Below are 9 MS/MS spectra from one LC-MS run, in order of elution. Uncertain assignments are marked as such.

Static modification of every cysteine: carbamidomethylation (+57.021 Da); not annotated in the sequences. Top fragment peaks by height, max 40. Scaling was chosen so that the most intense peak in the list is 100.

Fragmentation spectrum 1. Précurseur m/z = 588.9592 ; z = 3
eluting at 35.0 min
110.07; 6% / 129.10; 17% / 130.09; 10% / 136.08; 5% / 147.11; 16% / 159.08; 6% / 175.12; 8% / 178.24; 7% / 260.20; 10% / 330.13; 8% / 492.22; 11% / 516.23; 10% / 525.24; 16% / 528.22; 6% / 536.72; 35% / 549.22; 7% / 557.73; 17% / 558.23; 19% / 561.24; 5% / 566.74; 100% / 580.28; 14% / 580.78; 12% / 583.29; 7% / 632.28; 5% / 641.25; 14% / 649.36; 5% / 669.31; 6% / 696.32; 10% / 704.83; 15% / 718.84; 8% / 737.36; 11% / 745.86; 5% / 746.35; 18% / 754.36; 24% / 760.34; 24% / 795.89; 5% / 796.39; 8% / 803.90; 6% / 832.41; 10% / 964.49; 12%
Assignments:
ion	m/z
y1 +K	147.11
y13++	669.31
y14++ +V	718.84
y15++ +A	754.36
y16++ +V	803.90
y17++ +G	832.41
b2 +TG	159.08
y1-H2O	129.10
y1-NH3	130.09
y10-H2O++	525.24
prec-NH3+++	583.29
Assignment: TGVAVAQAQQEAAAGQVK + a calcium ion in place of two protons (+37.947 Da) (site open)
Confidence: 40%
Other contenders: something unlisted (prob. 60%)

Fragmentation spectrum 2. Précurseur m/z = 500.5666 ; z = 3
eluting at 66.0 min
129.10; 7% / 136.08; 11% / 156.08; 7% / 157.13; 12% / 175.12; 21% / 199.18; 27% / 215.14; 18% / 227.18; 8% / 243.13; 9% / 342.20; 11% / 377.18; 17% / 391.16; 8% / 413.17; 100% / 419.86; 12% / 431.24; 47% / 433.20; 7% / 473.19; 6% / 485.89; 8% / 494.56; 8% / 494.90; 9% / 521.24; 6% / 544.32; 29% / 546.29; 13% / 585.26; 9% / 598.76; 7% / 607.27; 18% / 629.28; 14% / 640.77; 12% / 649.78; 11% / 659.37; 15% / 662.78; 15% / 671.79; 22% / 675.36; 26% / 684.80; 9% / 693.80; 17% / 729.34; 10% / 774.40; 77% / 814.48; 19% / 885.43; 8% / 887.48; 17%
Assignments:
ion	m/z
y1 +R	175.12
y4 +GQA	431.24
y5 +L	544.32
y6 +M	675.36
y11++	629.28
y11+++	419.86
y12++ +E	693.80
b2 +LE	243.13
y12-H2O++	684.80
a2	215.14
prec-H2O+++	494.56
prec-NH3+++	494.90
Assignment: LENTTLDMLGQAR + a calcium ion in place of two protons (+37.947 Da) (site open)
Confidence: 90%
Other contenders: none

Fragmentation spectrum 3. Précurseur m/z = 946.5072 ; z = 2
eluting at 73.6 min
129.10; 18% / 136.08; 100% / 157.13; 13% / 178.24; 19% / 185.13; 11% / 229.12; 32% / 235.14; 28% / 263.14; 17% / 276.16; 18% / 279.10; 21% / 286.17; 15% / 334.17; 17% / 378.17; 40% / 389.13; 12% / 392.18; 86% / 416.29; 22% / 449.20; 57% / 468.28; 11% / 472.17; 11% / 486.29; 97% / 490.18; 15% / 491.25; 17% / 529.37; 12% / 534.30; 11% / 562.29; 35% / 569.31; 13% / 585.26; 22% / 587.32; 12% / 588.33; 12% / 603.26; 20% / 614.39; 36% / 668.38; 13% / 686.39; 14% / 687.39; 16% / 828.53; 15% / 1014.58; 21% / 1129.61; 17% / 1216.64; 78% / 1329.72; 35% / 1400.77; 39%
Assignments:
ion	m/z
y2 +EK	276.16
y4 +PL	486.29
y5 +K	614.39
y9	1014.58
y10 +D	1129.61
y11 +S	1216.64
y12 +I	1329.72
y13 +A	1400.77
b2 +ID	229.12
b3 +Y	392.18
b4 +V	491.25
b5 +A	562.29
y1-H2O	129.10
y4-H2O	468.28
a5	534.30
AI-CO internal	157.13
AI internal	185.13
YV-CO internal	235.14
YV internal	263.14
DY internal	279.10
YVA internal	334.17
DYV internal	378.17
SDAD internal	389.13
DYVA internal	449.20
immonium Y	136.08
Assignment: IDYVAISDADTLKPLEK selected as M+1
Confidence: 99%
Other contenders: none

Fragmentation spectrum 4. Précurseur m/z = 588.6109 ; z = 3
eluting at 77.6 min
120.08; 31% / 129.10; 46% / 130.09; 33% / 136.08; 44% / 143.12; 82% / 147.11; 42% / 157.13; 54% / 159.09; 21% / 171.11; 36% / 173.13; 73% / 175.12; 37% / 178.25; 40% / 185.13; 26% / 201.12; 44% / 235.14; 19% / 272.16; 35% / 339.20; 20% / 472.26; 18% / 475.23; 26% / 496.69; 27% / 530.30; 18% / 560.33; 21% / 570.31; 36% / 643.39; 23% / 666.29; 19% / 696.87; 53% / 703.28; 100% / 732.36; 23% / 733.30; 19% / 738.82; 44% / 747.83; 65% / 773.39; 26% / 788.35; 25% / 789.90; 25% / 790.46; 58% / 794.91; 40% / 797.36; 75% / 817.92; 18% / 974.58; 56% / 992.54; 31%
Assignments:
ion	m/z
y1 +K	147.11
y11++	666.29
y12++ +Y	747.83
y13++ +V	797.36
b2 +AV	171.11
y1-H2O	129.10
y1-NH3	130.09
y12-H2O++	738.82
y13-H2O++	788.35
a2	143.12
immonium Y	136.08
Assignment: AVVYYDQDADLNVLK with a calcium ion in place of two protons (+37.947 Da); the site is not settled
Confidence: 40%
Other contenders: something unlisted (prob. 60%)

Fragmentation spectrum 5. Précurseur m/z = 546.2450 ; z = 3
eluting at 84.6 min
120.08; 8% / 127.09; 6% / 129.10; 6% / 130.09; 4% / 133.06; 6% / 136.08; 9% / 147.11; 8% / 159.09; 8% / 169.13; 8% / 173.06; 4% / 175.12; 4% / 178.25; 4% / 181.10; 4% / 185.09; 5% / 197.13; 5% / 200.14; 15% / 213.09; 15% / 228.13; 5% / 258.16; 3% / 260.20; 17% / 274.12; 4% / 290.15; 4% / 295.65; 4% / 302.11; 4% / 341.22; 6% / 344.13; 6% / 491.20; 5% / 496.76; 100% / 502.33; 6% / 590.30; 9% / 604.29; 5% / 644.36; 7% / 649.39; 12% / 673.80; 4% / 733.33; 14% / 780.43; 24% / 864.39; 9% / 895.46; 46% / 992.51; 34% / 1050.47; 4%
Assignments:
ion	m/z
y1 +R	175.12
y2 +N[Deamidated]	290.15
y7	864.39
y8 +W	1050.47
a2	258.16
immonium W	159.09
Assignment: VWDWWMEEGKN[Deamidated]R
Confidence: 55%
Other contenders: something unlisted (prob. 45%)

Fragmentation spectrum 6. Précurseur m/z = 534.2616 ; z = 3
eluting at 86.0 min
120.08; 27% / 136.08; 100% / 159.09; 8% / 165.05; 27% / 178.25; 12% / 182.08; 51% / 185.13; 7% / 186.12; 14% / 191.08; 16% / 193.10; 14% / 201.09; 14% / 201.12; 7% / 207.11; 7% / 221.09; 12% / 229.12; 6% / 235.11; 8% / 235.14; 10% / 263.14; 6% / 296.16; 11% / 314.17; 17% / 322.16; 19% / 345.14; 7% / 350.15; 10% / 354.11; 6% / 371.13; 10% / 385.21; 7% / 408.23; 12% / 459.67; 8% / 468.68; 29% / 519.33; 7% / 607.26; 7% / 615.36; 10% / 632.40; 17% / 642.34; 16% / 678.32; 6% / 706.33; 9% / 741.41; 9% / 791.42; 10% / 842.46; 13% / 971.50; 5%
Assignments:
ion	m/z
y5	642.34
y6 +V	741.41
y7 +T	842.46
y8 +E	971.50
Assignment: N[Deamidated]GQTDLETVMNHLK
Confidence: 75%
Other contenders: something unlisted (prob. 25%)

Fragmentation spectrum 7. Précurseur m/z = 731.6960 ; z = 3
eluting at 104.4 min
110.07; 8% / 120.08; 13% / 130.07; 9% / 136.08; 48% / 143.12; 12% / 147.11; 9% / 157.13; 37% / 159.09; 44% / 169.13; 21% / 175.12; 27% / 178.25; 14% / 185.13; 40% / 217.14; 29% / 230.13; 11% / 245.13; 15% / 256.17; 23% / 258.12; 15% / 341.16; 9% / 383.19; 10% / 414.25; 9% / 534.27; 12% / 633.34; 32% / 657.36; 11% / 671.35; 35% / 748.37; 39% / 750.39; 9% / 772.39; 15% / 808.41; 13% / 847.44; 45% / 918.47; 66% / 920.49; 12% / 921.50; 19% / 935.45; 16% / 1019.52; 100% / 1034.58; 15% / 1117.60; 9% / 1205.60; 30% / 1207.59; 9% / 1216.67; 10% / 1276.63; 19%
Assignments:
ion	m/z
y1 +K	147.11
y5	657.36
y6 +D	772.39
y7 +Y	935.45
b2 +IM	245.13
b7	750.39
y13-H2O++	748.37
b10-H2O	1019.52
a2	217.14
immonium Y	136.08
Assignment: IMLGTYALSSGYYDAYYLK selected as M+1
Confidence: 90%
Other contenders: none

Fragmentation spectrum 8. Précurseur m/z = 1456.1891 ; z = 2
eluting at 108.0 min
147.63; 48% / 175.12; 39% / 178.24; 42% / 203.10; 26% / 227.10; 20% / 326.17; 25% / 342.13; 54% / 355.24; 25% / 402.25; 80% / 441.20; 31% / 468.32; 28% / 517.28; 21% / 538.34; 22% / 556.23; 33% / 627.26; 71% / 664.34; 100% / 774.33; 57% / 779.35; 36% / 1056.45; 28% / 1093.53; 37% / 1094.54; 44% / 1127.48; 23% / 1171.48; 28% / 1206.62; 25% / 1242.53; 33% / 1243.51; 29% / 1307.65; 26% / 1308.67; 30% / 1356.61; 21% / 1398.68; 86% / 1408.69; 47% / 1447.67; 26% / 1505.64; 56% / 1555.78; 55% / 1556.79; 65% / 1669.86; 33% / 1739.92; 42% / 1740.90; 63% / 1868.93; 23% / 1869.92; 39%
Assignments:
ion	m/z
y1 +R	175.12
y3 +LN	402.25
y4 +D	517.28
y5 +F	664.34
y6 +D	779.35
y9 +TNV	1093.53
y10 +L	1206.62
y11 +T	1307.65
y12 +T	1408.69
y13 +F	1555.78
y15 +AL	1739.92
y16 +E	1868.93
b3 +DPE	342.13
b4 +V	441.20
b5 +D	556.23
b6 +A	627.26
b7 +F	774.33
b10 +MHE	1171.48
b11 +A	1242.53
TT internal	203.10
PE internal	227.10
PEV internal	326.17
y9 13C	1094.54
y13 13C	1556.79
y16 13C	1869.92
Assignment: DPEVDAFMHEALFTTLTNVDFDLNR selected as M+1
Confidence: 99%
Other contenders: none

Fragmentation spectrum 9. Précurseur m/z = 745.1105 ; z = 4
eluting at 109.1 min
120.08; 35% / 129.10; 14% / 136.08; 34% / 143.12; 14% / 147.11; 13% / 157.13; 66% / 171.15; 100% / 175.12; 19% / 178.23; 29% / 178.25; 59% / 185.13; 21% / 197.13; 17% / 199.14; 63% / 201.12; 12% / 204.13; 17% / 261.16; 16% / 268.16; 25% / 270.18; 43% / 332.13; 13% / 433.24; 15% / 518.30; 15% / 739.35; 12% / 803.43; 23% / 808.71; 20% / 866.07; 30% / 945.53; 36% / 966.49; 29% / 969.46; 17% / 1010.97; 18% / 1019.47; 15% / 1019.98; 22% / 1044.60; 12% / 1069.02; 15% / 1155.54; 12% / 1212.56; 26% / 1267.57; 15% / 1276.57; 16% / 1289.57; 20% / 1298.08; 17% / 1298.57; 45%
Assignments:
ion	m/z
y1 +K	147.11
y2 +G	204.13
y5 +NTV	518.30
y8 +GLD	803.43
y9 +Y	966.49
y18++	1019.47
y19++ +V	1069.02
y25++	1298.08
b2 +VV	199.14
b3 +A	270.18
y1-H2O	129.10
y18-NH3++	1010.97
y25-NH3++	1289.57
a2	171.15
AI-CO internal	157.13
AI internal	185.13
VT internal	201.12
immonium F	120.08
immonium Y	136.08
y18++ 13C	1019.98
Assignment: VVAIGDGGGDVTFTVQENTLYGLDNTVGK with a potassium ion in place of a proton (+37.956 Da); the site is not settled
Confidence: 40%
Other contenders: something unlisted (prob. 60%)

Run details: Origin (species): Moorella thermoacetica ATCC 39073. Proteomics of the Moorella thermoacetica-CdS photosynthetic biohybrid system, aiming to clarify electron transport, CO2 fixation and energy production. Sample conditions: strain: ATCC 39073. Proteolytic enzyme: trypsin. Acquired on Orbitrap Fusion Lumos with HCD.